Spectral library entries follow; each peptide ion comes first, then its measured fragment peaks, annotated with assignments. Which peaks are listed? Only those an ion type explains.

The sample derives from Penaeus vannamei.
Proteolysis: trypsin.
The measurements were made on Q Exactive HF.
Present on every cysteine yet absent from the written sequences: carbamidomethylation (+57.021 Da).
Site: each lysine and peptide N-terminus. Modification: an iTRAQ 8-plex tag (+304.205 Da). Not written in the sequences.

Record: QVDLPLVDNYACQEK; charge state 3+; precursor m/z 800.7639
101.0712=168 "imm. Q";133.0432=295 "imm. C(cam)";136.0757=999 "imm. Y";425.2396=243 "VDLP internal";433.2695=381 "b1";
451.3147=999 "y1";532.3418=179 "b2";580.3594=280 "y2";647.3656=695 "b3";760.4494=999 "b4";
868.4496=307 "y4";939.4841=289 "y5";970.5897=462 "b6"
ID confidence: high, 99%

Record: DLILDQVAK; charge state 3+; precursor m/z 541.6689
101.0713=108 "imm. Q";201.1235=95 "LD-CO internal";229.1174=224 "LD internal";244.0926=197 "DQ internal";357.1770=94 "LDQ internal";
420.2369=441 "b1";451.3149=770 "y1";522.3528=999 "y2";533.3212=792 "b2";618.4096=109 "a3";
621.4217=202 "y3";646.4053=971 "b3";759.4883=229 "b4";874.5161=229 "b5";1002.5753=217 "b6"
ID confidence: high, 99%

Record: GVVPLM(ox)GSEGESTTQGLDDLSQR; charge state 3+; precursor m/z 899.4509
175.1190=118 "y1";358.1792=76 "PLM(ox) internal";362.2305=266 "b1";390.2090=123 "y3";433.3047=250 "a2";
461.2993=999 "b2";503.2930=150 "y4";532.3730=65 "a3";560.3683=746 "b3";618.3193=129 "y5";
733.3459=115 "y6";770.5042=83 "b5";903.4535=235 "y8";1014.4869=63 "y9-NH3";1031.5078=61 "y9";
1132.5565=95 "y10";1320.6394=65 "y12"
ID confidence: high, 99%

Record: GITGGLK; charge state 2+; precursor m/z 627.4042
305.2075=533 "cleaved tag";362.2304=974 "b1";447.3218=280 "a2";451.3133=999 "y1";475.3140=437 "b2";
576.3600=181 "b3";678.4398=201 "y4";690.4061=315 "b5";779.4908=359 "y5";803.4882=266 "b6"
ID confidence: fairly high, 95%